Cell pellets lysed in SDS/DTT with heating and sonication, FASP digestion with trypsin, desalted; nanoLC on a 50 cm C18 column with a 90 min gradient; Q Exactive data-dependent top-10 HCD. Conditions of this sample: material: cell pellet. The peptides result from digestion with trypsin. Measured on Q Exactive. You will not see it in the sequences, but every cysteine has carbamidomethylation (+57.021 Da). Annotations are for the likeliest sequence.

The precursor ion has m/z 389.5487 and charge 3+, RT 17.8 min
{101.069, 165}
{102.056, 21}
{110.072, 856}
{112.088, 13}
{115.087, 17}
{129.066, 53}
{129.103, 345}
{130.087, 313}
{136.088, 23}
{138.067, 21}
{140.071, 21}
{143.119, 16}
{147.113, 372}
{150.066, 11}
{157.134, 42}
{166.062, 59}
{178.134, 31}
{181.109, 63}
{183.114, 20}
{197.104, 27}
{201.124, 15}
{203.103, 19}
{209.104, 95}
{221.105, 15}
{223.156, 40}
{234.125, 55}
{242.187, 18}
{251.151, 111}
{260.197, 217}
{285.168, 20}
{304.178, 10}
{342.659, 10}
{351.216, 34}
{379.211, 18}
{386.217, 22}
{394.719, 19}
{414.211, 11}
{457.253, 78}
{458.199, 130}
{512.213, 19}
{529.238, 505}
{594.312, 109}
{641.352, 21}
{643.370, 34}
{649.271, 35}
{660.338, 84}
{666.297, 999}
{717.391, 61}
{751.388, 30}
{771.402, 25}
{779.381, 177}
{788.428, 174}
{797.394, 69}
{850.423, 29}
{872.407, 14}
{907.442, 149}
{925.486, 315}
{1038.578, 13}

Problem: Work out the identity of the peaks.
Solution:
147.113 y_1 +K
260.197 y_2 +I
717.391 y_6
788.428 y_7 +A
394.719 y_7(2+)
925.486 y_8 +H
1038.578 y_9 +L
129.066 b_2 +GA
379.211 b_4 +LH
907.442 b_9
129.103 y_1-H2O
130.087 y_1-NH3
242.187 y_2-H2O
771.402 y_7-NH3
101.069 a_2
351.216 a_4
181.109 int(HA-CO)
209.104 int(HA)
223.156 int(LH-CO)
251.151 int(LH)
285.168 int(AGR)
414.211 int(AGRE)
458.199 int(GRED)
102.056 imm(E)
110.072 imm(H)
112.088 imm(R-NH3)

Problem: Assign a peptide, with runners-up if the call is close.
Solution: GALHAGREDIK (prob. 99%)

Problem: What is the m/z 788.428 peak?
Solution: The ion observed at m/z 788.428 is y_7. It represents the last 7 residues (AGREDIK), charge 1+.

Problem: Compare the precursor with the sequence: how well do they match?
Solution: The m/z calculates to 389.5474, so the error is +3.3 ppm.

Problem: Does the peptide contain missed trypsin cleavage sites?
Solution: 1, on the C-terminal side of R7.